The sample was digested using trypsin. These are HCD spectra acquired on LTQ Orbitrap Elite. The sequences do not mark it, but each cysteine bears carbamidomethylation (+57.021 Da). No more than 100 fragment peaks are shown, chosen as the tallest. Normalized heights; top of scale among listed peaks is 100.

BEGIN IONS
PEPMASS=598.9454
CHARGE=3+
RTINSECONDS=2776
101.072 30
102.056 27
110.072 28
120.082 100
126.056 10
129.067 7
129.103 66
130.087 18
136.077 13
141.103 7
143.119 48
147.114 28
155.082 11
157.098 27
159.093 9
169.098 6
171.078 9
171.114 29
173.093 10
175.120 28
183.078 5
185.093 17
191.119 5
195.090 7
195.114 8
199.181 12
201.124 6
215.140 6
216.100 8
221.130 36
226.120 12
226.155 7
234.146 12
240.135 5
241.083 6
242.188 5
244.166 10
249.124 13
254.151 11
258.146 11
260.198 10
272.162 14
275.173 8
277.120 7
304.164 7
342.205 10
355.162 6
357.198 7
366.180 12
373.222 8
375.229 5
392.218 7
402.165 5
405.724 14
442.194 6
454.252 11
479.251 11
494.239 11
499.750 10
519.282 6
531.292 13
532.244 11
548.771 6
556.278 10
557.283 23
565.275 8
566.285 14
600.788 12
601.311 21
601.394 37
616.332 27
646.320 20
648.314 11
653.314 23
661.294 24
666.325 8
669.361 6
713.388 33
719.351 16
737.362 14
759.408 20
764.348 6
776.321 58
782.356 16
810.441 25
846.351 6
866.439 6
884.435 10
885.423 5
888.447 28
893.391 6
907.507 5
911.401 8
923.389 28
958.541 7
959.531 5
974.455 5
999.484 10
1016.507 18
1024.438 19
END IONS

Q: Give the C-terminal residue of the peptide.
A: Lysine (K)

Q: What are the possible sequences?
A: {"DLHQATAFEESSSGTSK": "99%"}

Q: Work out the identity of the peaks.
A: 147.114 is y1 | 234.146 is y2 | 392.218 is y4 | 479.251 is y5 | 566.285 is y6 | 653.314 is y7 | 782.356 is y8 | 911.401 is y9 | 366.180 is b3 | 494.239 is b4 | 565.275 is b5 | 666.325 is b6 | 737.362 is b7 | 884.435 is b8 | 129.103 is y1-18 | 130.087 is y1-17 | 159.093 is y3-18^2 | 764.348 is y8-18 | 893.391 is y9-18 | 648.314 is b6-18 | 719.351 is b7-18 | 201.124 is a2 | 101.072 is imm(Q) | 102.056 is imm(E) | 110.072 is imm(H) | 120.082 is imm(F)
Probably co-isolated: GLTFDENNER, 2+, precursor 597.77. Ions: 171.114 is b2 | 175.120 is y1 | 272.162 is b3 | 304.164 is y2 | 661.294 is y5 | 776.321 is y6 | 923.389 is y7 | 1024.438 is y8